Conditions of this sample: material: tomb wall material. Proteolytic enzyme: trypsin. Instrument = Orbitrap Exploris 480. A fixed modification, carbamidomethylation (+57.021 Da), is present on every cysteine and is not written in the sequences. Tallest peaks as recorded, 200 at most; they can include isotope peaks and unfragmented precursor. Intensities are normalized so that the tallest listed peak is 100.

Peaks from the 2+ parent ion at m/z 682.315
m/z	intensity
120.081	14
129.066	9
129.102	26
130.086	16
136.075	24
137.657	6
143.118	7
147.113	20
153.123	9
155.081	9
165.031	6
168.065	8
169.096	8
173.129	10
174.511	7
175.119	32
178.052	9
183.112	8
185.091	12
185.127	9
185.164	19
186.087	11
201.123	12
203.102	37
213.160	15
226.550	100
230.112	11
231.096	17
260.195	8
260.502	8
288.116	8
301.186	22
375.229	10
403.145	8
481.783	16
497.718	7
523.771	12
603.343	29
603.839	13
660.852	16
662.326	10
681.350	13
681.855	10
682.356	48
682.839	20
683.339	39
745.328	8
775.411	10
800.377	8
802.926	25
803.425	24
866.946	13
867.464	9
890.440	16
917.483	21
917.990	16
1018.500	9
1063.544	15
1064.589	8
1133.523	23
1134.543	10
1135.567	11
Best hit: TEDGAN(deam)ITADDIK
Probability correct: 99%
Not ruled out: none in contention
Measured neutral mass: 1362.615 Da
Order not fixed by the main ion series: T1-E2, T8-D10
Fragment assignments:
147.11	y(1) +K
260.20	y(2) +I
375.23	y(3) +D
662.33	y(6) +TAD
775.41	y(7) +I
890.44	y(8) +N(deam)
1018.50	y(10) +GA
1133.52	y(11) +D
231.10	b(2) +TE
403.15	b(4) +DG
129.10	y(1)-H2O
130.09	y(1)-NH3
203.10	a(2)
288.12	TAD internal